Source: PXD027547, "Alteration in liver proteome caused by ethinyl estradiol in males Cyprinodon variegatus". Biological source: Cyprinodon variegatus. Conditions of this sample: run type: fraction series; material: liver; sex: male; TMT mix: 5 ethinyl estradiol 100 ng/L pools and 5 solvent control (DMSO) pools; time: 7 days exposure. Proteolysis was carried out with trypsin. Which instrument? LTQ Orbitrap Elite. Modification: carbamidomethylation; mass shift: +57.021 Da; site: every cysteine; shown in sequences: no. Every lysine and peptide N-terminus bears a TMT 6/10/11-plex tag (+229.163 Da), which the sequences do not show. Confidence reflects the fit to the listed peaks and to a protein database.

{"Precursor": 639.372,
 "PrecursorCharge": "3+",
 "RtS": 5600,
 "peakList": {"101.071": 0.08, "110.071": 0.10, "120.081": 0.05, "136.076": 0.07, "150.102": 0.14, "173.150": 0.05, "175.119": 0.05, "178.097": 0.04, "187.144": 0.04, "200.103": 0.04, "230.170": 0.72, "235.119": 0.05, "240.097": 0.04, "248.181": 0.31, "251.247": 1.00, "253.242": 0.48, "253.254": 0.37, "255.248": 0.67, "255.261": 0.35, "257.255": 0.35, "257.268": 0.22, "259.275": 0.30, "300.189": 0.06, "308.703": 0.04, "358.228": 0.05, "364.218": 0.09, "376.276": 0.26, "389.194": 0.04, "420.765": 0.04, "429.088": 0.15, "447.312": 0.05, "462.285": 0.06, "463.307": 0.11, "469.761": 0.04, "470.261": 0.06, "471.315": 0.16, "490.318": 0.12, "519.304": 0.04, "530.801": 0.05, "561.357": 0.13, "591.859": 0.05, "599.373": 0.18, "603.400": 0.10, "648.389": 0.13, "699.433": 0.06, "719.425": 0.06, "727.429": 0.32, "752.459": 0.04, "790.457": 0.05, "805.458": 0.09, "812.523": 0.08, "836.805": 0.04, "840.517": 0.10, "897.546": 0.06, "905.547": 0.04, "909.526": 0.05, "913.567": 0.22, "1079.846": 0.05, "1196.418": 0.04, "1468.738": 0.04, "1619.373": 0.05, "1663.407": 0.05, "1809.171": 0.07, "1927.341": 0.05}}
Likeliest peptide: QLQQISQAAASGGAK
Est. probability: 99%
Modified residues: only the fixed ones | Elemental formula: C76[13C]8H144N22[15N]2O26 | Monoisotopic mass: 1915.0893 Da | Bonds covered: 11 of 14 | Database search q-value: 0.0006 | Protein: Dynein heavy chain C-terminal domain-containing protein (A0A3Q2CCL3) | Position in protein: 149-163 | Order not fixed by the main ion series: S6-A8
Peak assignments:
  101.071 imm(Q)
  230.170 whole tag
  358.228 b1
  376.276 y1
  447.312 y2
  471.315 b2
  561.357 y4
  599.373 b3
  648.389 y5
  699.433 a4
  719.425 y6
  727.429 b4
  790.457 y7
  812.523 a5
  840.517 b5
  909.526 b6-18